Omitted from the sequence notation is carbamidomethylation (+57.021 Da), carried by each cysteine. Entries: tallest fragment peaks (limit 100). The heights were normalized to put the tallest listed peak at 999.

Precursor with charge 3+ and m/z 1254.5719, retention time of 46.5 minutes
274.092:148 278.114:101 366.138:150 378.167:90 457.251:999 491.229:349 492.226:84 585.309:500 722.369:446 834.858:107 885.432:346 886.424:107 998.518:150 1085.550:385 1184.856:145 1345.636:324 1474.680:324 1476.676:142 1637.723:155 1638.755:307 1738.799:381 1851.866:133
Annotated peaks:
278.114  YN internal
457.251  y(4)
585.309  y(5)
722.369  y(6)
834.858  b(14)++
885.432  y(7)
998.518  y(8)
1085.550  y(9)
1345.636  y(11)
1474.680  y(12)
1637.723  y(13)
1738.799  y(14)
1851.866  y(15)
Proposed sequence: VLYNANKNDDYDNEEILTYEEMSLYHQPANR, 0.90
Molecular formula: C163H241N43O58S
Precursor error: -0.3 ppm
Share of listed intensity explained: 74%
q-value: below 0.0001
Protein's organism: Mus musculus
Observed mass: 3760.694 Da
Order not shown by the fragments: V1-E14, E15-I16, E21-M22, P28-R31

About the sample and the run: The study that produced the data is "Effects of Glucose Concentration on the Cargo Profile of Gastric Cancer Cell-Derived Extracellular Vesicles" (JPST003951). The sample material stems from Mus musculus. The sample: strain: GAN-KP gastric cancer cells; material: extracellular vesicles from conditioned medium. Protease for the digest: trypsin. Recorded on Q Exactive.